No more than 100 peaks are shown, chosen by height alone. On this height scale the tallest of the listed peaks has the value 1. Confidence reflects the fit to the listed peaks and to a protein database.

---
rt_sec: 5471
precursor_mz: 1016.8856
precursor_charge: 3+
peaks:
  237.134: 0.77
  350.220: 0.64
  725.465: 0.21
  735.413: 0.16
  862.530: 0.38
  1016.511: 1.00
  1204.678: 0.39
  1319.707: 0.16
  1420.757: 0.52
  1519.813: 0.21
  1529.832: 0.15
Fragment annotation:
b2	237.134
b3	350.220
y7	725.465
b7	735.413
y8	862.530
y12	1204.678
y13	1319.707
y14	1420.757
y15	1519.813
b15	1529.832
Ranked matches:
1. VHLTNVAGPGEIDLLVTDGAVDHPALVGLR	fairly high
Error: -1.8 ppm
Bonds covered: 9 of 29
Neutral mass: 3047.635 Da
Order not fixed by the main ion series: V1-H2, T4-A7, G8-L15, G19-D22, P24-R30

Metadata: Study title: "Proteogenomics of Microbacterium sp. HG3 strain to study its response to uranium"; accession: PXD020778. The sample under study is from Microbacterium sp. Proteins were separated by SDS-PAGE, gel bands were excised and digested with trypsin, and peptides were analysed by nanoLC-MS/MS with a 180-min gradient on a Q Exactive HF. Conditions of this sample: strain: HG3. Digestion protease: trypsin. Measurements were performed with Q Exactive HF as the instrument.